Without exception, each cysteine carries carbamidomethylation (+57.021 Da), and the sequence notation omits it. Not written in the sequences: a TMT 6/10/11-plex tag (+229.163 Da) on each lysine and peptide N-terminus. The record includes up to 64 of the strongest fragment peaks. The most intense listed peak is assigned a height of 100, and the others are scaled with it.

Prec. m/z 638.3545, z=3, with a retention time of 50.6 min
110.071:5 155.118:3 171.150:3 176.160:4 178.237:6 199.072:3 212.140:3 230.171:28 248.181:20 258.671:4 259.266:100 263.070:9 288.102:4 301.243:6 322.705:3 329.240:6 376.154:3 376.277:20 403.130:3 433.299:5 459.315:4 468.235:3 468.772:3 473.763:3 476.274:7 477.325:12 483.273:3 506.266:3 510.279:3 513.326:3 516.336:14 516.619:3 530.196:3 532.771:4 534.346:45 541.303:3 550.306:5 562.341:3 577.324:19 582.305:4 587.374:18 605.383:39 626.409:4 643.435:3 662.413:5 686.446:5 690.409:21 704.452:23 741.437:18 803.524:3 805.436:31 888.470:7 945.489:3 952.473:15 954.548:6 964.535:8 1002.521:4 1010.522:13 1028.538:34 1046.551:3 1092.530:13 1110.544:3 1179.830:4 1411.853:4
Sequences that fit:
- VM[Oxidation]TLDM[Oxidation]GTVVAGTK (very high)
PTMs: oxidation on M2 and oxidation on M6
Elemental formula: C76[13C]8H147N17[15N]2O26S2
Calculated mass: 1912.0415 Da
Share of listed intensity explained: 58%
Bonds covered: 12 of 13
Taxon: Bacillus subtilis
Interpreted peaks:
230.171  tag ion
258.671  y3-H2O^2+
263.070  internal-DM[Oxidation]
301.243  a1
329.240  b1
376.154  internal-LDM[Oxidation]
376.277  y1
459.315  y2-H2O
476.274  b2
477.325  y2
513.326  b3-CH4SO
516.336  y3-H2O
534.346  y3
577.324  b3
587.374  y4-H2O
605.383  y4
626.409  b4-CH4SO
662.413  a4
686.446  y5-H2O
690.409  b4
704.452  y5
741.437  b5-CH4SO
803.524  y6
805.436  b5
888.470  b6-CH4SO
945.489  b7-CH4SO
952.473  b6
1092.530  b8-H2O
1110.544  b8

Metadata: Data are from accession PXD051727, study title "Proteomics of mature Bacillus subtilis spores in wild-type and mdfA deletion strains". In terms of species, the sample is from Bacillus subtilis PY79. Experimental condition: strain: PY79; material: mature spores; extract: high pH reversed-phase peptide fraction; fraction: 4. The protease here was trypsin. Measurements were performed with Orbitrap Fusion as the instrument.